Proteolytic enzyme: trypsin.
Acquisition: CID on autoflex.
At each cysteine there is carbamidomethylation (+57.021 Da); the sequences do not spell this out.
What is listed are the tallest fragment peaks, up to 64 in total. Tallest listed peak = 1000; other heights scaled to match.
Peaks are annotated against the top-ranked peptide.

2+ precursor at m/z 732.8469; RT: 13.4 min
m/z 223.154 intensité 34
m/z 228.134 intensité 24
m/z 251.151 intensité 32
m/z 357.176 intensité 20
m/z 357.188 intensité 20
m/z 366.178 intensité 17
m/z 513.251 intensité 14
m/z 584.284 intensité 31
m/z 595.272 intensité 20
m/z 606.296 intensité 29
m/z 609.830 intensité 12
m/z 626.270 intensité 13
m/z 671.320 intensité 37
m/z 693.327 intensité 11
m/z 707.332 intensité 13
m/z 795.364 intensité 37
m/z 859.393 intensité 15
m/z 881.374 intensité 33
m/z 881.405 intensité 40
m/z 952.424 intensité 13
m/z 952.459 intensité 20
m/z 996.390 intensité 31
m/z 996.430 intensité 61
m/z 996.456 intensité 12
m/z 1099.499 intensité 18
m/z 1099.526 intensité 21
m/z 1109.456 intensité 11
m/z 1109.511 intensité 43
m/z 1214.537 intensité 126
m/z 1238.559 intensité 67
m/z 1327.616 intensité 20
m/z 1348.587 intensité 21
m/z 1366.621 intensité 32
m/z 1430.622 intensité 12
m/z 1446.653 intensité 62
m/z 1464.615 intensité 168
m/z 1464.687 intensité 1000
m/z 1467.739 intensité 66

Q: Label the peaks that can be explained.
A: {"223.154": "a2", "251.151": "b2", "366.178": "b3", "513.251": "b4", "584.284": "b5", "606.296": "y6", "671.320": "b6", "693.327": "y7", "859.393": "b8", "881.405": "y9", "952.459": "y10", "1099.526": "y11", "1214.537": "y12", "1327.616": "y13", "1464.687": "parent"}

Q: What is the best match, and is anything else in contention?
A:
1. HIDFASTSPYGGGR - firm

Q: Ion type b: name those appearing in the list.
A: b2, b3, b4, b5, b6 and b8.

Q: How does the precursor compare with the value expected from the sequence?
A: The calculated m/z equals 732.8469; accordingly, the error equals -0.1 ppm.

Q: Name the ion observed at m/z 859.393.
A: Ion: b8. m/z: 859.393. Corresponds to the first 8 residues (HIDFASTS), charge 1+.

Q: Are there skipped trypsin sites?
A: It has none.